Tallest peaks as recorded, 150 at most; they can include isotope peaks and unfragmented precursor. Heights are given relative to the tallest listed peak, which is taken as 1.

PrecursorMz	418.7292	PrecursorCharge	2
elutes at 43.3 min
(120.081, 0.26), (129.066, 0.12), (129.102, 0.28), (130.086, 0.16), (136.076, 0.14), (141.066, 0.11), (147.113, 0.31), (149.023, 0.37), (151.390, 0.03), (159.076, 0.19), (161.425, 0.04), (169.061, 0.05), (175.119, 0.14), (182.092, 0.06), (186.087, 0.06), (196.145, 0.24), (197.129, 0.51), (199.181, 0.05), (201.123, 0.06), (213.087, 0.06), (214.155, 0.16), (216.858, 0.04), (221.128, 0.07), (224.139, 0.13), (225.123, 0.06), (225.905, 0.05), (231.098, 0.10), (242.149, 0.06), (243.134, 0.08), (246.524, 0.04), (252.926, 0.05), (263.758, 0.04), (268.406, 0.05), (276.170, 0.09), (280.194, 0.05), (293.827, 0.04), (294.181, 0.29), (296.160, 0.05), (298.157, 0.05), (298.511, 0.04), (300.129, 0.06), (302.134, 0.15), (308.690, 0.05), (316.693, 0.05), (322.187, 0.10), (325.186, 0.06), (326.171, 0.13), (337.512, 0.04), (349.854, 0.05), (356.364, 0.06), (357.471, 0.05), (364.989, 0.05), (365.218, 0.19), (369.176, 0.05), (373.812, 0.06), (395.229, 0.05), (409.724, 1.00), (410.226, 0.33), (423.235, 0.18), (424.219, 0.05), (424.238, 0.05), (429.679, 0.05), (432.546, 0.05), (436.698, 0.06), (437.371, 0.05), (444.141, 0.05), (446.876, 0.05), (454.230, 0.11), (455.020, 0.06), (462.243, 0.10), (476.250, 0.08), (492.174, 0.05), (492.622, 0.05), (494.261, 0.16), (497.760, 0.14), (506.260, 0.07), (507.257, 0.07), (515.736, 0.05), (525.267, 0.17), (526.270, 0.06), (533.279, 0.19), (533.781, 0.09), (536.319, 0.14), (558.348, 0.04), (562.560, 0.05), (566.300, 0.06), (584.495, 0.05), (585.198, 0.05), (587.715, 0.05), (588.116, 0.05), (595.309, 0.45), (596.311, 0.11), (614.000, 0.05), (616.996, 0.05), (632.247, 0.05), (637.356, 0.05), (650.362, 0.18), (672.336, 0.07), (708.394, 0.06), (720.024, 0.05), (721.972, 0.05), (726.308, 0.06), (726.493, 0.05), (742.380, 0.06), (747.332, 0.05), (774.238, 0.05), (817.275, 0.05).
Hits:
  QITEAFK | almost certain, 99%
Elemental formula: C38H61N9O12
Error: -0.1 ppm
Explained intensity: 44%
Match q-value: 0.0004
Protein's organism: Chlamydomonas reinhardtii
Order taken from the database: none
Fragment ions:
| m/z | ion |
|---|---|
| 147.11 | y1 |
| 294.18 | y2 |
| 365.22 | y3 |
| 494.26 | y4 |
| 595.31 | y5 |
| 298.16 | y5²⁺ |
| 708.39 | y6 |
| 242.15 | b2 |
| 129.10 | y1-H2O |
| 130.09 | y1-NH3 |
| 276.17 | y2-H2O |
| 476.25 | y4-H2O |
| 224.14 | b2-H2O |
| 225.12 | b2-NH3 |
| 325.19 | b3-H2O |
| 326.17 | b3-NH3 |
| 454.23 | b4-H2O |
| 525.27 | b5-H2O |
| 672.34 | b6-H2O |
| 214.16 | a2 |
| 409.72 | prec-H2O²⁺ |
| 302.13 | internal TEA |
| 120.08 | immonium F |
| 410.23 | prec-H2O²⁺+i |
| 526.27 | b5-H2O+i |
| 596.31 | y5+i |

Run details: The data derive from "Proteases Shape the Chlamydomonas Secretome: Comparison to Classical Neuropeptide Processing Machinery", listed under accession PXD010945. organism=Chlamydomonas reinhardtii. Sample details: material: soluble secretome of mating gametes; extract: SDS-PAGE gel slice, tryptic digest. Peptides were produced with trypsin as the protease. Spectra from Orbitrap Fusion.